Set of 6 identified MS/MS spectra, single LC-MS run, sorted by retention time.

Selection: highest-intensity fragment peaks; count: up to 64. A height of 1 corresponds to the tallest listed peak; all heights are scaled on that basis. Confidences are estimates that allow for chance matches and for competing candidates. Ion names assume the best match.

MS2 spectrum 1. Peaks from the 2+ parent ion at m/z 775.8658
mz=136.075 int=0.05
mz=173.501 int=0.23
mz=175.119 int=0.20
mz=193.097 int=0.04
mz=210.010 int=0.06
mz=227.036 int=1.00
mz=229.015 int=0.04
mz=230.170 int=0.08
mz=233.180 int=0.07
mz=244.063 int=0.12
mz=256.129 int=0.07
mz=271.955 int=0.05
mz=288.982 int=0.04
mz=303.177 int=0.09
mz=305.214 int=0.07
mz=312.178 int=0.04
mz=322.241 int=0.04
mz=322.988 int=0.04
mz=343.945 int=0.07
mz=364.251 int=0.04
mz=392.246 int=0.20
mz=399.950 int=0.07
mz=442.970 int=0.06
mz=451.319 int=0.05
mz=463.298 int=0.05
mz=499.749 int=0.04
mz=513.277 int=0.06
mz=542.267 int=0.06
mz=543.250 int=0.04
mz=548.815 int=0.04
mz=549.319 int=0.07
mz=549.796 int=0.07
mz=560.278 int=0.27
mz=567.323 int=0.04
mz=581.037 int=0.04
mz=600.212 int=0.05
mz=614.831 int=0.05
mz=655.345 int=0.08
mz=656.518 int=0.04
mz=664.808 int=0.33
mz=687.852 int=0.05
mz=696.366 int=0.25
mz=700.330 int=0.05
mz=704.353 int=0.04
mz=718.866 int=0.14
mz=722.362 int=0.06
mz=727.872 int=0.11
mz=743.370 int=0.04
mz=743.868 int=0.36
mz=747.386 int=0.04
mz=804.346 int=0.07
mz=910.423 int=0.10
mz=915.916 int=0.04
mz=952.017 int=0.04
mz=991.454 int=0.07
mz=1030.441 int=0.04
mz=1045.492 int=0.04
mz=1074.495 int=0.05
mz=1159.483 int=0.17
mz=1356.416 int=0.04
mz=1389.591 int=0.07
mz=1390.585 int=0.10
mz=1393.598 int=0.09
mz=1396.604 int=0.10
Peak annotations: 175.12 -> y1+, 303.18 -> y3+, 560.28 -> y5+, 804.35 -> y7+, 1159.48 -> y10+, 392.25 -> b1+, 747.39 -> b4+, 991.45 -> b6+, 542.27 -> y5-H2O+, 543.25 -> y5-NH3+, 364.25 -> a1+, 305.21 -> tag ion
Candidates, best first:
1. [TMTpro]-SPEEEDQEAGR [confident, 98%]
Mass error: -0.7 ppm
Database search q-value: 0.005
Observed mass: 1549.717 Da
Residues the ladder does not order: P2-E4, E5-D6, Q7-E8, A9-G10

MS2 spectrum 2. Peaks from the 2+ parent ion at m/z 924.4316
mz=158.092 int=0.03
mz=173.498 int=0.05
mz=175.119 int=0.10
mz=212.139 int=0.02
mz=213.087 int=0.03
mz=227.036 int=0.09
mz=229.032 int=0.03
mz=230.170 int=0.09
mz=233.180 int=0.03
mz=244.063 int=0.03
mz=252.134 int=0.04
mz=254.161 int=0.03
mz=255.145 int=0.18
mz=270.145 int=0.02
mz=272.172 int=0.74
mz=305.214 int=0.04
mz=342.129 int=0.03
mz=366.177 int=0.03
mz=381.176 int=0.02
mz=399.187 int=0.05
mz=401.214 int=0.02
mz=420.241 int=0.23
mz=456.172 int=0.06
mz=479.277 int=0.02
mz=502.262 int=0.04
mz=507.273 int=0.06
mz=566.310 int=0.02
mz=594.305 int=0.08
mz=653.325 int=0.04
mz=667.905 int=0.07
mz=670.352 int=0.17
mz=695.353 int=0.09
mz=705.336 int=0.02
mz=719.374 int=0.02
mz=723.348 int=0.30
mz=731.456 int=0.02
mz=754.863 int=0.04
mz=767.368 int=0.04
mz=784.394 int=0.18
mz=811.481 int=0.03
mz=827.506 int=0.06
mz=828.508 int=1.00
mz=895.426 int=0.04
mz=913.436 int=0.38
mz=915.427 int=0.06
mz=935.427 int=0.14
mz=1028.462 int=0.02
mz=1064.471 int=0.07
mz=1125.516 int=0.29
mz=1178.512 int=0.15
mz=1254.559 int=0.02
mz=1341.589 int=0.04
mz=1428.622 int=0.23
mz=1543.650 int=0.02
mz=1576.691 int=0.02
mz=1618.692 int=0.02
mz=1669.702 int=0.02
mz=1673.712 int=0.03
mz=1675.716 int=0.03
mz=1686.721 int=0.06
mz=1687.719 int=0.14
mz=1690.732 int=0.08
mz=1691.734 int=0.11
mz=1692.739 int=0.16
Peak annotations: 175.12 -> y1+, 272.17 -> y2+, 401.21 -> y3+, 502.26 -> y4+, 670.35 -> y6+, 784.39 -> y7+, 913.44 -> y8+, 1028.46 -> y9+, 1125.52 -> y10+, 1254.56 -> y11+, 1341.59 -> y12+, 1428.62 -> y13+, 420.24 -> b1+, 507.27 -> b2+, 594.31 -> b3+, 723.35 -> b4+, 935.43 -> b6+, 1064.47 -> b7+, 1178.51 -> b8+, 1576.69 -> b12+, 158.09 -> y1-NH3+, 254.16 -> y2-H2O+, 255.15 -> y2-NH3+, 653.33 -> y6-NH3+, 767.37 -> y7-NH3+, 895.43 -> y8-H2O+, 705.34 -> b4-H2O+, 479.28 -> a2+, 566.31 -> a3+, 695.35 -> a4+, 915.43 -> precursor-H2O++, 213.09 -> internal-PD, 252.13 -> internal-PAT-H2O, 270.15 -> internal-PAT, 342.13 -> internal-EPD, 399.19 -> internal-PATE, 456.17 -> internal-PDEN, 305.21 -> tag ion
Candidates, best first:
1. [TMTpro]-DSSEPDENPATEPR [confident, 99%]
Mass error: -1.0 ppm
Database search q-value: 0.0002
Observed mass: 1846.849 Da
Residues the ladder does not order: P9-A10

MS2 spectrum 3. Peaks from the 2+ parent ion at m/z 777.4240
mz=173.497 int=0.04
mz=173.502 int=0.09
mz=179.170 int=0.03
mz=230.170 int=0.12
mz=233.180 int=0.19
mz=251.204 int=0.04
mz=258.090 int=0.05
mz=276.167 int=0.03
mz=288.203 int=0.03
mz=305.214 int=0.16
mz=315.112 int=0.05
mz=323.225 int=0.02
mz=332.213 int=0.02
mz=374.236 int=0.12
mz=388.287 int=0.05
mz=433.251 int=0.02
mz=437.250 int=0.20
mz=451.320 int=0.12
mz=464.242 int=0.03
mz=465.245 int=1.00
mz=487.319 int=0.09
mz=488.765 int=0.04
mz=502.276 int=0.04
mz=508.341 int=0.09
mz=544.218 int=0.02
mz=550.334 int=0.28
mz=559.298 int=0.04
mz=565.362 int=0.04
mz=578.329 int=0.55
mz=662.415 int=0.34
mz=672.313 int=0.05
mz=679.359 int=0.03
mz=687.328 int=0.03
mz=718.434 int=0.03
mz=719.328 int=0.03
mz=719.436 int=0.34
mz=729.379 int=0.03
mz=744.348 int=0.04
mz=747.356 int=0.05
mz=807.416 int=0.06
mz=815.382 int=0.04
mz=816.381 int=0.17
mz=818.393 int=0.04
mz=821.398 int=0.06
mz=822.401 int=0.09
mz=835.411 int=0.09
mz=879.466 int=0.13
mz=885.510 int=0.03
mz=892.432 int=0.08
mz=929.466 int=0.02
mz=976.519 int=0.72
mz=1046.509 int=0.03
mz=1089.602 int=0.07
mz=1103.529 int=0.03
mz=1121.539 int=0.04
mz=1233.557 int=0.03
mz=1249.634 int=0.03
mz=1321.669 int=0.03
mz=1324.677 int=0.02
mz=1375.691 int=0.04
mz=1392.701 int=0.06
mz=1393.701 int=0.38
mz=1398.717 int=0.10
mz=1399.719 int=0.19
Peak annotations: 451.32 -> y1+, 508.34 -> y2+, 565.36 -> y3+, 662.42 -> y4+, 719.44 -> y5+, 879.47 -> y6+, 976.52 -> y7+, 488.77 -> y7++, 1089.60 -> y8+, 465.25 -> b1+, 578.33 -> b2+, 835.41 -> b4+, 892.43 -> b5+, 1046.51 -> b7+, 1103.53 -> b8+, 437.25 -> a1+, 550.33 -> a2+, 807.42 -> a4+, 258.09 -> internal-PC[Carbamidomethyl], 315.11 -> internal-PC[Carbamidomethyl]G, 305.21 -> tag ion
Candidates, best first:
1. [TMTpro]-C[Carbamidomethyl]LPC[Carbamidomethyl]GPGGK[TMTpro] [confident, 99%]
Mass error: -1.1 ppm
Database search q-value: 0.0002
Observed mass: 1552.833 Da
Residues the ladder does not order: none

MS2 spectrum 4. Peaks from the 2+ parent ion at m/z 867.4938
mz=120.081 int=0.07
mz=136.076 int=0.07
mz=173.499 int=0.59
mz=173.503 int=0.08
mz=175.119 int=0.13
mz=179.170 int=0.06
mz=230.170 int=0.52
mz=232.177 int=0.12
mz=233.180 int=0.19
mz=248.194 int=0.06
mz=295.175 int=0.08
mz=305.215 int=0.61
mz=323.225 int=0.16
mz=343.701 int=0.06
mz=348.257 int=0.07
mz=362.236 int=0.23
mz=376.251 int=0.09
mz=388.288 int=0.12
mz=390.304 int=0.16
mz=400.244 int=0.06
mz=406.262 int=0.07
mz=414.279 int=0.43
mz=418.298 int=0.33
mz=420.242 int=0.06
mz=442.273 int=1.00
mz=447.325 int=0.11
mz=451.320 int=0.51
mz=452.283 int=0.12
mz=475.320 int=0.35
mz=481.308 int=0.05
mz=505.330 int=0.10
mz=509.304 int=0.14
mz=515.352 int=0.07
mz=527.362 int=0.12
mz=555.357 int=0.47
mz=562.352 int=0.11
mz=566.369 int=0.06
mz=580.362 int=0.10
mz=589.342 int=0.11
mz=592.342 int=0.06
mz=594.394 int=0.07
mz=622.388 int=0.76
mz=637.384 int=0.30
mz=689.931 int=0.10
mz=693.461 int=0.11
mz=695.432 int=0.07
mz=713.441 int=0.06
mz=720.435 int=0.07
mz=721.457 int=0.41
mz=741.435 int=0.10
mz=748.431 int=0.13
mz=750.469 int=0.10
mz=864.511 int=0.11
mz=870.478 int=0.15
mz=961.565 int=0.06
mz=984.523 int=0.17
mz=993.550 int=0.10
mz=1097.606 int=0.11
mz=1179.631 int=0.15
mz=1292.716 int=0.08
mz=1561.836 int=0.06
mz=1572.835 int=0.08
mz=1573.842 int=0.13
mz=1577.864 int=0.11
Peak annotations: 451.32 -> y1+, 580.36 -> y2+, 637.38 -> y3+, 750.47 -> y4+, 864.51 -> y5+, 993.55 -> y6+, 1179.63 -> y7+, 1292.72 -> y8+, 442.27 -> b1+, 555.36 -> b2+, 741.44 -> b3+, 870.48 -> b4+, 984.52 -> b5+, 1097.61 -> b6+, 562.35 -> y2-H2O+, 414.28 -> a1+, 527.36 -> a2+, 713.44 -> a3+, 305.22 -> tag ion
Candidates, best first:
1. [TMTpro]-HLWENLGEK[TMTpro] [confident, 99%]
Mass error: -1.6 ppm
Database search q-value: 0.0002
Observed mass: 1732.973 Da
Residues the ladder does not order: none

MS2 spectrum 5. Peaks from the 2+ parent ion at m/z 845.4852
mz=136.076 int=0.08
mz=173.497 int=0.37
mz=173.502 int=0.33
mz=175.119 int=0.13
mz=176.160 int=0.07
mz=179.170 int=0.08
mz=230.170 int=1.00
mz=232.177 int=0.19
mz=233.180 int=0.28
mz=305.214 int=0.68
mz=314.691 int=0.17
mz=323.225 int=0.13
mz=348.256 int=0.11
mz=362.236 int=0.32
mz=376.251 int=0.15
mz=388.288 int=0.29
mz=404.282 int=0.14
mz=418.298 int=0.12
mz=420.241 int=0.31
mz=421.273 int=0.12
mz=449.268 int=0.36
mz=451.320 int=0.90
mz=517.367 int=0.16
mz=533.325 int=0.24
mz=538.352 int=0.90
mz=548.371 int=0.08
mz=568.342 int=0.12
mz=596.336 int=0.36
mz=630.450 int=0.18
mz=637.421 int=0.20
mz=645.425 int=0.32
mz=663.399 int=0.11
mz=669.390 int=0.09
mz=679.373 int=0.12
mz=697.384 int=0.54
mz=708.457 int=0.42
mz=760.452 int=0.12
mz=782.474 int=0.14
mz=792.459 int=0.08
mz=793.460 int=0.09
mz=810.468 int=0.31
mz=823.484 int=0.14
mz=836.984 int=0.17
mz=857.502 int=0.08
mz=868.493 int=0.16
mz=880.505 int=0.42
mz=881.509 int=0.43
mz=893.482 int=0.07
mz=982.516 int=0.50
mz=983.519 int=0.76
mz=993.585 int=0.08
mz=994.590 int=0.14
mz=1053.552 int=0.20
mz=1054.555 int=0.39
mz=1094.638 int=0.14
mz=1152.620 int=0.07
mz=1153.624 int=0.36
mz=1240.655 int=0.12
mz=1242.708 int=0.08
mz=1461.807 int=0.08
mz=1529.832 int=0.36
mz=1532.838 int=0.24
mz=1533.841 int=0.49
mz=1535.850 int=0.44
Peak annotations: 451.32 -> y1+, 538.35 -> y2+, 637.42 -> y3+, 708.46 -> y4+, 823.48 -> y5+, 880.51 -> y6+, 993.59 -> y7+, 1094.64 -> y8+, 362.24 -> b1+, 449.27 -> b2+, 596.34 -> b3+, 697.38 -> b4+, 810.47 -> b5+, 982.52 -> b7+, 1053.55 -> b8+, 1152.62 -> b9+, 679.37 -> b4-H2O+, 792.46 -> b5-H2O+, 421.27 -> a2+, 568.34 -> a3+, 669.39 -> a4+, 782.47 -> a5+, 305.21 -> tag ion, 881.51 -> y6+ isotope
Candidates, best first:
1. [TMTpro]-GSFTIGDAVSK[TMTpro] [confident, 99%]
Mass error: -2.1 ppm
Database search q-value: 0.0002
Observed mass: 1688.956 Da
Residues the ladder does not order: none

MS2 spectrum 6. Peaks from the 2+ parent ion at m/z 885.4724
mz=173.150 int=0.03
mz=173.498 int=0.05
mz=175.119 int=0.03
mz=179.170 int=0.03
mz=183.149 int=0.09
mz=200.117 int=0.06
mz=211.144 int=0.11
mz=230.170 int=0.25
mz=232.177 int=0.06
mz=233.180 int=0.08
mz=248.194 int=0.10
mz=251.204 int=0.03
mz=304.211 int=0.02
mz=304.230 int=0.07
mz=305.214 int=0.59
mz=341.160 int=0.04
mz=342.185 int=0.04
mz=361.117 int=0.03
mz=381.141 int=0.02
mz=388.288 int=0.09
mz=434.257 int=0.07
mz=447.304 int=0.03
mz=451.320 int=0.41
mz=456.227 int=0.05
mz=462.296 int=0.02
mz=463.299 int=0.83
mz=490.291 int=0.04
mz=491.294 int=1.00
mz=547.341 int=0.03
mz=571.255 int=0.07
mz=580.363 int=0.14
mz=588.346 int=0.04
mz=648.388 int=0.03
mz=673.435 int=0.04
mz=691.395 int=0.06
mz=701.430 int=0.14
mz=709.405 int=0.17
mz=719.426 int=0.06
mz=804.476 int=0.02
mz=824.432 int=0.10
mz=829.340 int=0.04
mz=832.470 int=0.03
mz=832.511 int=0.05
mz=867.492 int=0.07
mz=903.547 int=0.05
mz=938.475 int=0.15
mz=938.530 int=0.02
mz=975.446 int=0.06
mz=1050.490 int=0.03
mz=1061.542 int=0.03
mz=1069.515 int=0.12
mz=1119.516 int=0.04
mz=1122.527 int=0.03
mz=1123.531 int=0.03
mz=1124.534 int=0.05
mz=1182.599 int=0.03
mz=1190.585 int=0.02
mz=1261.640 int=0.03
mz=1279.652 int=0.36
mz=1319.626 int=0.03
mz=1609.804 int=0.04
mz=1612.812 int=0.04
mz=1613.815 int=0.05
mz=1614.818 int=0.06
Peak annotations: 451.32 -> y1+, 580.36 -> y2+, 709.41 -> y3+, 824.43 -> y4+, 938.48 -> y5+, 1069.52 -> y6+, 1182.60 -> y7+, 1279.65 -> y8+, 491.29 -> b1+, 588.35 -> b2+, 701.43 -> b3+, 832.47 -> b4+, 1061.54 -> b6+, 1190.59 -> b7+, 1319.63 -> b8+, 691.40 -> y3-H2O+, 1261.64 -> y8-H2O+, 463.30 -> a1+, 673.44 -> a3+, 804.48 -> a4+, 183.15 -> internal-PL-CO, 211.14 -> internal-PL, 342.19 -> internal-PLM, 361.12 -> internal-MND, 456.23 -> internal-PLMN, 571.26 -> internal-PLMND, 305.21 -> tag ion
Candidates, best first:
1. [TMTpro]-WPLMNDEEK[TMTpro] [confident, 99%]
Mass error: -0.7 ppm
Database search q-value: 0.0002
Observed mass: 1768.930 Da
Residues the ladder does not order: none

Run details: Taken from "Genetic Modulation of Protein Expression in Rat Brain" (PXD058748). This one is from Rattus norvegicus. Sample conditions: material: whole brain. Protease for the digest: trypsin. Spectra were recorded on Orbitrap Fusion using HCD fragmentation.